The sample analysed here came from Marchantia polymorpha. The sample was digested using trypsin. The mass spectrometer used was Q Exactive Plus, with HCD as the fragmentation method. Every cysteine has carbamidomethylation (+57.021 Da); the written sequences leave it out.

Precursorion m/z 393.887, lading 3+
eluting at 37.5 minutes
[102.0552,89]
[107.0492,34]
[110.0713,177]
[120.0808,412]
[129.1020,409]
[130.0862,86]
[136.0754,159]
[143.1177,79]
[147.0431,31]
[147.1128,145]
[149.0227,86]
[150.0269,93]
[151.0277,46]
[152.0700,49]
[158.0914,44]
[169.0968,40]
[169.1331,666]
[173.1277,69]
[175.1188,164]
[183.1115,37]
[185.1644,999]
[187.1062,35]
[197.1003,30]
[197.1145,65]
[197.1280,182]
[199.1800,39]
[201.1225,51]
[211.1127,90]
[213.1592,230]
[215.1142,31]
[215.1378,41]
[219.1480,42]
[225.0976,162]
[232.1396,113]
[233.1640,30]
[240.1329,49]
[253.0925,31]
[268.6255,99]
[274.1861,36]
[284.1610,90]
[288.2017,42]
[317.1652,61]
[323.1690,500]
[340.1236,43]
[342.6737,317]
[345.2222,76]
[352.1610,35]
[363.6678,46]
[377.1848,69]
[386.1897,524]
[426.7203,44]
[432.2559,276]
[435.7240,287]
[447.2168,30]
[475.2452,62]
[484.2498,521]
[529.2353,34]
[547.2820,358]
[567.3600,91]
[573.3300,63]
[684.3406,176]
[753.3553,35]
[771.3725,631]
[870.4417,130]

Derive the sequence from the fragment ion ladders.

Since the precursor at m/z 393.887 has charge 3+, its neutral mass is 1178.639 Da.

y series read C-terminus first; origin at water plus a proton (19.018):
y1 175.1188: +156.1010 = R
y2 232.1396: +57.0208 = G
y3 345.2222: +113.0826 = L/I
y4 432.2559: +87.0337 = S
y5 547.2820: +115.0261 = D
y6 684.3406: +137.0586 = H
y7 771.3725: +87.0319 = S
y8 870.4417: +99.0692 = V
From the last y ion to the whole peptide (MH+): 309.20 = an unresolved gap

The steps fix {309.20}VSHDSLGR, where a mass stands for residues that they leave open. L is written for L/I.

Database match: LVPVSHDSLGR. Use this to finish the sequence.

309.20 Da is LVP, whose residues add up to 309.205.
Total: 1178.641 Da calculated, 1178.639 Da from the precursor.

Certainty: 99%
Peak annotations:
y1	175.1188
y2	232.1396
y3	345.2222
y4	432.2559
y5	547.2820
y6	684.3406
y6++	342.6737
y7	771.3725
y7++	386.1897
y8	870.4417
y8++	435.7240
y9++	484.2498
y9+++	323.1690
b2	213.1592
y1-NH3	158.0914
y2-NH3	215.1142
y7-H2O	753.3553
y7-H2O++	377.1848
y8-H2O++	426.7203
y9-H2O++	475.2452
a2	185.1644
int VS-H2O	169.0968
int VP-CO	169.1331
int SL-CO	173.1277
int SL-H2O	183.1115
int VS	187.1062
int VP	197.1280
int SL	201.1225
int SH	225.0976
int HD	253.0925
int PVS	284.1610
int SHD	340.1236
immonium H	110.0713